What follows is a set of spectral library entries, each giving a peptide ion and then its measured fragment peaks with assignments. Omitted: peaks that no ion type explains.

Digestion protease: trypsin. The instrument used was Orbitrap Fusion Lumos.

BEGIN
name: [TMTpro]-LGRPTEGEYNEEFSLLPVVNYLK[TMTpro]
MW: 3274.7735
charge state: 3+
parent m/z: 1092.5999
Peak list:
1. 169.13/6 <internal PV-CO>
2. 197.13/9 <internal PV>
3. 296.20/5 <internal PVV>
4. 410.24/6 <internal PVVN>
5. 418.30/6 <b1>
6. 451.32/59 <y1>
7. 479.78/6 <b6++>
8. 564.40/38 <y2>
9. 568.85/15 <y7++>
10. 572.81/6 <b8++>
11. 573.30/9 <internal PVVNY>
12. 711.37/8 <b10++>
13. 727.46/28 <y3>
14. 775.89/18 <b11++>
15. 840.41/54 <b12++>
16. 841.51/39 <y4>
17. 913.95/50 <b13++>
18. 940.57/26 <y5>
19. 948.46/59 <b14-H2O++>
20. 957.46/100 <b14++>
21. 1005.00/55 <b15-H2O++>
22. 1014.00/47 <b15++>
23. 1070.55/26 <b16++>
24. 1119.67/5 <y7-NH3>
25. 1136.70/78 <y7>
26. 1249.79/5 <y8>
27. 1679.82/5 <b12>
28. 2112.08/8 <a16>
29. 2140.08/8 <b16>
END
ID confidence: secure, 99%